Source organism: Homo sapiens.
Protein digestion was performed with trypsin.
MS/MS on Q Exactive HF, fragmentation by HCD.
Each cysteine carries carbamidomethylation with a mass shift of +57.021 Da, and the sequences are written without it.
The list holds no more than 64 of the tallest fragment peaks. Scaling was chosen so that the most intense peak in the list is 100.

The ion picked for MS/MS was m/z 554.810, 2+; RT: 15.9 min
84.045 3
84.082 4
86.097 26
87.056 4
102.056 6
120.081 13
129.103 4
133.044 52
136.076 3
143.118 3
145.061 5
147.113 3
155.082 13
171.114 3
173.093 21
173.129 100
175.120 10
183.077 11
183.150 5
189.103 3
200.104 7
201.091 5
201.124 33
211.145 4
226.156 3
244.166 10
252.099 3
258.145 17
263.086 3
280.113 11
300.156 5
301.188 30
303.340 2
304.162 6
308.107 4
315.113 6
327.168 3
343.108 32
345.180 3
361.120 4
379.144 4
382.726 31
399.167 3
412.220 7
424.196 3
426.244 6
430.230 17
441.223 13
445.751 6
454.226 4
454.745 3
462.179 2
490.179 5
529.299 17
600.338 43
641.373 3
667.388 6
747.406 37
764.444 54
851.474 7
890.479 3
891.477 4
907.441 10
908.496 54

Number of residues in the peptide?
The peptide is 10 residues long.

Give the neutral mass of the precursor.
The expression (m/z − 1.00728) × 2 evaluates to 1107.605 Da.

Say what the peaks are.
y1 175.120, y2 304.162, y3 441.223, y5 667.388, y6 764.444, y6++ 382.726, y7 851.474, y7++ 426.244, y8 908.496, b2 201.124, b3 258.145, b4 345.180, y3-NH3 424.196, y8-H2O 890.479, y8-NH3 891.477, y8-H2O++ 445.751, b4-H2O 327.168, a2 173.129, internal LG-CO 143.118, internal GS 145.061, internal LG 171.114, internal PL-CO 183.150, internal PL 211.145, imm(E-H2O) 84.045, imm(L/I) 86.097, imm(E) 102.056

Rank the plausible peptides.
#1 SLGSPLLHER, 99%

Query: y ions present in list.
y1, y2, y3, y5, y6, y7 and y8.

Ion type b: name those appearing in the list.
b2, b3 and b4.

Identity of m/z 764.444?
The ion at m/z 764.444 is y6, corresponding to the last 6 residues (PLLHER), charge 1+.